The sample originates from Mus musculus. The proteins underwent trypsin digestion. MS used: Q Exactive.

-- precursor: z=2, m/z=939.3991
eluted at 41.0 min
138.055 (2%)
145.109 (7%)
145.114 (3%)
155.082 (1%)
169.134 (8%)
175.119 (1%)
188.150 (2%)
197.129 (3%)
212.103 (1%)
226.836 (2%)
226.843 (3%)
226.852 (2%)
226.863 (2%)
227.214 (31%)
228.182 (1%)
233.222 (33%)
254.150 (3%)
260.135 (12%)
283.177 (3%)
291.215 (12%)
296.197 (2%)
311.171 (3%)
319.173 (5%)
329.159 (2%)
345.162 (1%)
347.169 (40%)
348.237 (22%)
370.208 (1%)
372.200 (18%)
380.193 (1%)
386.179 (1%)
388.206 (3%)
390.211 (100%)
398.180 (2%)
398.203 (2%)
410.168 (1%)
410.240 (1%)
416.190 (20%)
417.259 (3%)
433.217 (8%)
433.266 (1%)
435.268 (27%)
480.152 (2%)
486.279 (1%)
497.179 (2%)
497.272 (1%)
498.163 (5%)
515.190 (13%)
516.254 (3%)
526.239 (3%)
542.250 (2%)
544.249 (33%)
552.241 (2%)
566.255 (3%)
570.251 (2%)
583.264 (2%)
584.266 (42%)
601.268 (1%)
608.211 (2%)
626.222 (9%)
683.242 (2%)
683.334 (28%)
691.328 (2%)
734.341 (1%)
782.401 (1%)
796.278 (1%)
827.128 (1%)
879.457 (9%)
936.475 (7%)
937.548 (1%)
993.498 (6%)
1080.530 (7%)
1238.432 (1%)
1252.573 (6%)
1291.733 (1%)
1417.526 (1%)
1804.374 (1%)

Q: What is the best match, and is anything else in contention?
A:
1. [+144.1021]-DSC[+47.9847]QGDSGGPVVC[+45.9877]SGK[+144.1021] (highly likely)

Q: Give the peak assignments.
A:
- cleaved tag, 145.11
- internal-GP, 155.08
- internal-PV-CO, 169.13
- internal-PV, 197.13
- internal-GGP, 212.10
- internal-GPV, 254.15
- b1, 260.14
- y1, 291.22
- internal-PVV, 296.20
- internal-GGPV, 311.17
- a2, 319.17
- b2-H2O, 329.16
- b2, 347.17
- y2, 348.24
- y3-H2O, 417.26
- y3, 435.27
- b3-H2O, 480.15
- b3, 498.16
- y4-H2O, 566.26
- y4, 584.27
- b4-H2O, 608.21
- b4, 626.22
- b5, 683.24
- y5, 683.33
- y6, 782.40
- y7, 879.46
- y8, 936.48
- y9, 993.50
- y10, 1080.53
- y12, 1252.57

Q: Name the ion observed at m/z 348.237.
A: m/z 348.237 represents y2, namely the last 2 residues (GK), charge 1+.

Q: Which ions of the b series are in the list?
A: b1, b2, b3, b4 and b5.